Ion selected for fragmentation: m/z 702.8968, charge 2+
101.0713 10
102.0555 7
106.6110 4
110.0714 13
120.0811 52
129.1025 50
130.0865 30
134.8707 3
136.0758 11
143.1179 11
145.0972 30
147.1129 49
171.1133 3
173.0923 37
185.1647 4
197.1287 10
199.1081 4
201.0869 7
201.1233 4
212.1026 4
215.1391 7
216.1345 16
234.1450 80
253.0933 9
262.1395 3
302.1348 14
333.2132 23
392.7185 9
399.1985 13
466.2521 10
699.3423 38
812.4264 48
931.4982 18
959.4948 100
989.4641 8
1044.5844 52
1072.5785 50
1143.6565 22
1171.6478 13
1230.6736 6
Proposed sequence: AVQREDLFIVSK
Probability: 99%
Modifications: none
Mass error: +1.3 ppm
Matched intensity: 76%
Bond coverage: 7 of 11
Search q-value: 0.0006
Source protein: Aldose reductase-related protein 2 (Akr1b8, P45377)
Protein positions: 67-78
Residues the ladder does not order: A1-V2, Q3-D6
Peak identities:
101.0713 10 imm(Q)
102.0555 7 imm(E)
106.6110 4 n/a
110.0714 13 n/a
120.0811 52 imm(F)
129.1025 50 y1-H2O
130.0865 30 y1-NH3
134.8707 3 n/a
136.0758 11 n/a
143.1179 11 a2
145.0972 30 n/a
147.1129 49 y1
171.1133 3 b2
173.0923 37 n/a
185.1647 4 n/a
197.1287 10 n/a
199.1081 4 n/a
201.0869 7 n/a
201.1233 4 n/a
212.1026 4 n/a
215.1391 7 n/a
216.1345 16 y2-H2O
234.1450 80 y2
253.0933 9 n/a
262.1395 3 n/a
302.1348 14 n/a
333.2132 23 y3
392.7185 9 n/a
399.1985 13 n/a
466.2521 10 n/a
699.3423 38 b6
812.4264 48 b7
931.4982 18 a8
959.4948 100 b8
989.4641 8 n/a
1044.5844 52 a9
1072.5785 50 b9
1143.6565 22 a10
1171.6478 13 b10
1230.6736 6 n/a

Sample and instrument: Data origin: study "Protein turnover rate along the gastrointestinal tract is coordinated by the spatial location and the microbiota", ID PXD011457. Origin (species): Mus musculus. Conditions of this sample: treatment: germ-free. Protease: trypsin. The peptide ions were fragmented by HCD.